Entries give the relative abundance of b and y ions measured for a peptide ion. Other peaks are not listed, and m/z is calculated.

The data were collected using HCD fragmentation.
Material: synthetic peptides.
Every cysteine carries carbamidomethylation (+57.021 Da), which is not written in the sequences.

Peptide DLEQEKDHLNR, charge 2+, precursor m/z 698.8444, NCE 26
175.119(23) y1
229.118(23) b2
289.162(8) y2
358.161(14) b3
402.246(15) y3
486.219(9) b4
520.268(35) y8++
539.305(82) y4
584.789(62) y9++
615.262(9) b5
641.331(100) y10++
654.332(37) y5
782.427(35) y6
858.384(48) b7
911.469(26) y7
995.443(6) b8
1039.528(17) y8
1108.527(6) b9
1168.571(8) y9
1222.570(9) b10

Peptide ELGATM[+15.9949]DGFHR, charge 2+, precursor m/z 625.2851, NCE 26
175.119(20) y1
243.134(17) b2
300.155(15) b3
312.178(21) y2
371.193(6) b4
389.669(3) y6++
440.193(28) y7++
459.246(7) y3
475.711(17) y8++
504.222(100) y9++
516.268(33) y4
560.764(29) y10++
619.276(2) b6
631.295(27) y5
734.303(3) b7
778.330(29) y6
879.378(54) y7
950.415(11) y8
1007.436(73) y9
1075.451(4) b10

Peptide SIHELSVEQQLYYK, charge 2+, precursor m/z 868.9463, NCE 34
147.113(61) y1
201.123(25) b2
310.176(33) y2
338.182(100) b3
467.225(58) b4
473.239(21) y3
580.309(34) b5
667.341(21) b6
714.362(19) b12++
768.888(37) y12++
842.441(19) y6
1157.584(35) y9
1270.668(38) y10

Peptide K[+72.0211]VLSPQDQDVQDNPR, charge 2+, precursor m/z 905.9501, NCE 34
175.119(25) y1
272.172(11) y2
300.192(51) b2
386.215(30) y3
413.276(23) b3
500.308(6) b4
501.242(8) y4
629.300(16) y5
656.300(22) y11++
728.369(22) y6
843.396(9) y7
971.454(24) y8
1086.481(17) y9
1214.540(8) y10
1311.592(100) y11
1398.624(39) y12
1511.708(32) y13

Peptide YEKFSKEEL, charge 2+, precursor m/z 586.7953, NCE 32
132.102(25) y1
261.145(4) y2
293.113(46) b2
390.187(3) y3
392.205(3) b6++
421.208(8) b3
440.742(55) y7++
456.727(10) b7++
505.264(14) y8++
518.282(24) y4
521.248(32) b8++
568.277(26) b4
605.314(47) y5
655.309(11) b5
752.383(74) y6
783.404(8) b6
880.477(100) y7
912.446(15) b7
1009.520(17) y8
1041.489(6) b8